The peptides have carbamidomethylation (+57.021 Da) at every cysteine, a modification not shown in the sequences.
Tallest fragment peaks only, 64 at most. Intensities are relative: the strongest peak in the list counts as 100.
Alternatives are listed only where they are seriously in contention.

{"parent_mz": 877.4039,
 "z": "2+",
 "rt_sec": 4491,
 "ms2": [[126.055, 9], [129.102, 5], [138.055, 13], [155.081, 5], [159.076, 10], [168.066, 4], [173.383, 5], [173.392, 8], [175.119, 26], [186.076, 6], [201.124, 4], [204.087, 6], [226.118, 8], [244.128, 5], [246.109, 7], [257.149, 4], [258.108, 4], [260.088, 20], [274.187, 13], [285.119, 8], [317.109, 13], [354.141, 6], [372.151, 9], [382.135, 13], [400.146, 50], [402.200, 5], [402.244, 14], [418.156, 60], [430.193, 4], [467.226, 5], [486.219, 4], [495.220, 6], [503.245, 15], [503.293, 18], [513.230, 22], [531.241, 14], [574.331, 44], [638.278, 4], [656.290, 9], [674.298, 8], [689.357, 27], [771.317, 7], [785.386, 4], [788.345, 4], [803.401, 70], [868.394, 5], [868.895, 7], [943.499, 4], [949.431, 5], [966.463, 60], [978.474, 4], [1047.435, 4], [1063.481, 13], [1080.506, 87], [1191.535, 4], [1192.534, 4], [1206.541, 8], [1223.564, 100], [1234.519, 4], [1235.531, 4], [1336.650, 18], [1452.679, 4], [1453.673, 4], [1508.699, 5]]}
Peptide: TGSGDIE(me)NYNDATQVR
Probability correct: 90%
Lower-ranked matches: n/a
Modifications: methylation on E7; Error: +1.0 ppm; Share of listed intensity explained: 83%; Bond coverage: 13 of 15; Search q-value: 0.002; Measured neutral mass: 1752.793 Da
Fragment assignments: [(1223.564, "y(10)"), (1080.506, "y(9)"), (803.401, "y(7)"), (418.156, "b(5)"), (966.463, "y(8)"), (400.146, "b(5)-H2O"), (574.331, "y(5)"), (689.357, "y(6)"), (175.119, "y(1)"), (513.230, "b(6)-H2O"), (260.088, "int. SGD"), (503.293, "y(4)"), (1336.650, "y(11)"), (503.245, "a(6)"), (402.244, "y(3)"), (531.241, "b(6)"), (317.109, "int. GSGD"), (274.187, "y(2)"), (1063.481, "y(9)-NH3"), (159.076, "b(2)"), (656.290, "b(7)-H2O"), (674.298, "b(7)"), (1206.541, "y(10)-NH3"), (285.119, "b(4)-H2O"), (246.109, "b(3)"), (771.317, "b(8)-NH3"), (868.895, "p-NH3^2+"), (868.394, "p-H2O^2+"), (949.431, "y(8)-NH3"), (1508.699, "y(13)"), (486.219, "int. DIE(me)N"), (257.149, "int. IE(me)"), (788.345, "b(8)"), (785.386, "y(7)-H2O"), (258.108, "int. E(me)N"), (1047.435, "b(10)-H2O")]

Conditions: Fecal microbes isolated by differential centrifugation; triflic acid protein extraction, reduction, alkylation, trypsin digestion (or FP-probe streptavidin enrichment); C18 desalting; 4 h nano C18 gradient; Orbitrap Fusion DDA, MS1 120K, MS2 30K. Experimental condition: organism: human gut microbiota; material: fecal microbes (stool). Protease: trypsin. Peptides were fragmented with HCD and the spectra were recorded on Orbitrap Fusion.